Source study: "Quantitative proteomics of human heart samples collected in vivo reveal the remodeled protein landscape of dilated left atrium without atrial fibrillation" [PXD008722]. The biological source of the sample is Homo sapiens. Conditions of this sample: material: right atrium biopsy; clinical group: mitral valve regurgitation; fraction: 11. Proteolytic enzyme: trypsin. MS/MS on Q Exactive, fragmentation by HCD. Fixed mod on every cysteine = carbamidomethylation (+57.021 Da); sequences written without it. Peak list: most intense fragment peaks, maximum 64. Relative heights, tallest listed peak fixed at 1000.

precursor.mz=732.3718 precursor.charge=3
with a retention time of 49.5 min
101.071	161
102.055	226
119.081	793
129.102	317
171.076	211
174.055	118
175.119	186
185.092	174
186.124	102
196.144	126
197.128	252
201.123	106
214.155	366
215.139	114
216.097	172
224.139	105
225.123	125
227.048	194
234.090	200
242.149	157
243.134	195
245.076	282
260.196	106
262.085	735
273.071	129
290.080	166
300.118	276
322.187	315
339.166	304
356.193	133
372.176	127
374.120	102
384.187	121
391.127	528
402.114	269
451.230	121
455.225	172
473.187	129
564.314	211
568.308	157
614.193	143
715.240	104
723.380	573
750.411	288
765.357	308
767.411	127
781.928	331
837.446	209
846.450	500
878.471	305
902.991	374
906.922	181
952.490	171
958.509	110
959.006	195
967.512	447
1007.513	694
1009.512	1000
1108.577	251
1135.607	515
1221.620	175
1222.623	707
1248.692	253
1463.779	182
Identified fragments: 175.12 [y1 +R]; 322.19 [y2 +F]; 451.23 [y3 +E]; 564.31 [y4 +L]; 750.41 [y6 +SV]; 878.47 [y7 +Q]; 1007.51 [y8 +E]; 1135.61 [y9 +K]; 568.31 [y9²⁺]; 1248.69 [y10 +L]; 1463.78 [y12 +SQ]; 781.93 [y13²⁺ +V]; 846.45 [y14²⁺ +E]; 902.99 [y15²⁺ +I]; 967.51 [y16²⁺ +E]; 262.09 [b2 +TC]; 391.13 [b3 +E]; 837.45 [y14-H2O²⁺]; 958.51 [y16-H2O²⁺]; 959.01 [y16-NH3²⁺]; 234.09 [a2]; 214.16 [internal-QL-CO]; 215.14 [internal-EI-CO]; 216.10 [internal-SQ]; 225.12 [internal-EI-H2O]; 242.15 [internal-QL]; 243.13 [internal-EI]; 290.08 [internal-CE]; 372.18 [internal-EIE]; 101.07 [immonium Q]; 102.06 [immonium E]
Plausible peptides:
  TCEIEVSQLKEQSVLEFR, 99%
PTMs: only the fixed ones
Chemical formula: C94H155N25O33S
Backbone bonds with an ion: 14 of 17
Protein: Titin (TTN, Q8WZ42)
Residues: 28444-28461
Species: Homo sapiens
Precursor neutral mass: 2194.094 Da
Residues the ladder does not order: T1-C2, S7-Q8, S13-V14